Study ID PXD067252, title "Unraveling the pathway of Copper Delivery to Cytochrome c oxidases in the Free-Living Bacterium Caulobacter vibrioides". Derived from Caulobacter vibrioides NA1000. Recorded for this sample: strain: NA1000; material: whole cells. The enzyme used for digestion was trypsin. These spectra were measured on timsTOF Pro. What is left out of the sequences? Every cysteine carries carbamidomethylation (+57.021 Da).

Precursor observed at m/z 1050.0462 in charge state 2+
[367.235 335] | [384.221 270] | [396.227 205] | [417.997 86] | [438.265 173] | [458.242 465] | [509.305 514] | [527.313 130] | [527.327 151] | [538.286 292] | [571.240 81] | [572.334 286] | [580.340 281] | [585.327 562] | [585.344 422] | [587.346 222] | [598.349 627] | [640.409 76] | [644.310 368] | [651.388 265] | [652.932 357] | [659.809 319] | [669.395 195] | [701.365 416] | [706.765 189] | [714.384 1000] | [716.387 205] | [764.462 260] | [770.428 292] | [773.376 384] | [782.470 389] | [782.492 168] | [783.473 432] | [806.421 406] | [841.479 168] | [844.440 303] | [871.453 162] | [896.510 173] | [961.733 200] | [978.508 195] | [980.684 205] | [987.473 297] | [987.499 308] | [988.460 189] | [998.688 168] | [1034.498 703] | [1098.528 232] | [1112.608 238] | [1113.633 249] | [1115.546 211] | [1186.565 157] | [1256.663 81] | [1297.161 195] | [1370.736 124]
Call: ATIIGAAALMAQSGEEPAELR, near certain, 99%
Modifications: none
Formula: C89H151N25O31S
Monoisotopic mass: 2098.0729 Da
Share of listed intensity explained: 36%
Cleavages seen: 10 of 20
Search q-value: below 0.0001
Protein: Pyrroline-5-carboxylate reductase (proC, A0A0H3C3Y5)
Measured neutral mass: 2098.078 Da
Peak labels:
y6	714.384
b7	598.349
b6-18	509.305
y5	585.344
b9	782.470
y9	987.473
b7-18	580.340
b8-18	651.388
b9-18	764.462
b12	1112.608
y10-17	1098.528
y10	1115.546
b8	669.395
b5-18	438.265
y11	1186.565
b6	527.313
b14	1256.663